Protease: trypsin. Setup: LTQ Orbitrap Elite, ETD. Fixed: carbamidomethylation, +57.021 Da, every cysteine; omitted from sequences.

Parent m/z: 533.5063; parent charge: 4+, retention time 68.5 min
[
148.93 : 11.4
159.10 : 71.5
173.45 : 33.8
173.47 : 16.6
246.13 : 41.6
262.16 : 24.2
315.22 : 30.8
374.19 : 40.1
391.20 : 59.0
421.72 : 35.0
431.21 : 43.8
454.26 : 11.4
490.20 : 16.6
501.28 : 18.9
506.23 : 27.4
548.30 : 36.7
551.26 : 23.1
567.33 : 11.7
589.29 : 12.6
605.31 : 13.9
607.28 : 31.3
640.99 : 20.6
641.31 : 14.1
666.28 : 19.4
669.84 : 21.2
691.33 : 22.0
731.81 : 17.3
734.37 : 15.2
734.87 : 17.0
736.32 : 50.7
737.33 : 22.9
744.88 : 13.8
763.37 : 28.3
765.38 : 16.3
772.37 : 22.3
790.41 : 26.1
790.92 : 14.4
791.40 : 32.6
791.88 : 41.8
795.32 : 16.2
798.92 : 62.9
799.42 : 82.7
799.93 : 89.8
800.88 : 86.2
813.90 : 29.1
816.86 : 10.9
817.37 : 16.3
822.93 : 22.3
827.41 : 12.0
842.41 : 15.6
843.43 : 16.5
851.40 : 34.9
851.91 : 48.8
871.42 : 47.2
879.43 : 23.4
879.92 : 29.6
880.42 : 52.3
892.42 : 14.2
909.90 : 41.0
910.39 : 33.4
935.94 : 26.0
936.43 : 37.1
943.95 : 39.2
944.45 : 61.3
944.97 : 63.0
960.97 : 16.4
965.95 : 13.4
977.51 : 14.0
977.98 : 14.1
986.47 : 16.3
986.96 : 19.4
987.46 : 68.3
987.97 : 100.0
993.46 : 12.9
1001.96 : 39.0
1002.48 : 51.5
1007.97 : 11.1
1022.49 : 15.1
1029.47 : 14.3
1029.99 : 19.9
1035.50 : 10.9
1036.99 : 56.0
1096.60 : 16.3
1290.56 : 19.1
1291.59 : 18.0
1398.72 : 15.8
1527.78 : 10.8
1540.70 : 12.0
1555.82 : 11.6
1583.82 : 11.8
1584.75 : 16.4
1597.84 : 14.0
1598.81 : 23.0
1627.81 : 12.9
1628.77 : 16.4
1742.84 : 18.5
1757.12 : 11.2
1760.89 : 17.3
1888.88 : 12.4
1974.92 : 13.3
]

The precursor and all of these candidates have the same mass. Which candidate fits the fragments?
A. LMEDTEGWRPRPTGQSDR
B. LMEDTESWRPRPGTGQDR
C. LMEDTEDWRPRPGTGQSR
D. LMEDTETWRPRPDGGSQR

C
How many c and z ions does each candidate match? 11 for A, 11 for B, 23 for C and 16 for D.

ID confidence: very high, 99%
Assigned peaks: z1 = 159.10 | z2 = 246.13 | c2 = 262.16 | z3 = 374.19 | c3 = 391.20 | z8++ = 421.72 | z4 = 431.21 | c4 = 506.23 | z10++ = 548.30 | z6 = 589.29 | c5 = 607.28 | c6 = 736.32 | z13++ = 763.37 | c12++ = 772.37 | c13++ = 800.88 | z14++ = 813.90 | c14++ = 851.40 | z15++ = 871.42 | c15++ = 879.92 | c15++ iso1 = 880.42 | z16++ = 935.94 | z16++ iso1 = 936.43 | c16++ = 943.95 | c16++ iso1 = 944.45 | c17++ = 987.46 | c17++ iso1 = 987.97 | z10+H = 1096.60 | c10 = 1290.56